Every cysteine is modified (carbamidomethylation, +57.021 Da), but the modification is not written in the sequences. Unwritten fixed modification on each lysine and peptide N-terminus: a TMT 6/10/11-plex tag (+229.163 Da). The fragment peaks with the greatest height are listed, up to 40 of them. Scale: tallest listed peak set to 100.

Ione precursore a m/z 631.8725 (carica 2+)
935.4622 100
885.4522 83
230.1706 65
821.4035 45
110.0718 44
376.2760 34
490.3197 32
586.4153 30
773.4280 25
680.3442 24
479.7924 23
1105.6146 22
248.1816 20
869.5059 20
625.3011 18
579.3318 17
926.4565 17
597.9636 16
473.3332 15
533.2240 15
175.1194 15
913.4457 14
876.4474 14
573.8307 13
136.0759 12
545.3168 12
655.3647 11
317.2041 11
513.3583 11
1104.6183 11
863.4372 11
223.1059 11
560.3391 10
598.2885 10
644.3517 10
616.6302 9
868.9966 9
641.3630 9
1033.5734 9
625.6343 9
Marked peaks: {"y1 +K": 376.2760, "y2 +N": 490.3197, "b1 +S": 317.2041, "b3 +VE": 545.3168, "b5 +ID": 773.4280, "tag ion": 230.1706}
Candidates, best first:
1. SVEIDNK: 0.85
PTMs: only the fixed ones
Elemental formula: C49[13C]8H97N11[15N]2O18
Precursor error: +1.7 ppm
Share of listed intensity explained: 20%
Bond coverage: 4 of 6
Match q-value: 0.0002
From protein: ATP-dependent zinc metalloprotease YME1L1 (Yme1l1, Q925S8)
Species: Rattus norvegicus

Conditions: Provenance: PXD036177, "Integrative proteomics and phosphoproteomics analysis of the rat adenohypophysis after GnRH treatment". Source species: Rattus norvegicus. The sample: material: adenohypophysis; multiplexed conditions: negative control and GnRH (gonadorelin) treated. Proteins were digested with trypsin. The spectra come from Q Exactive HF, and fragmentation was by HCD.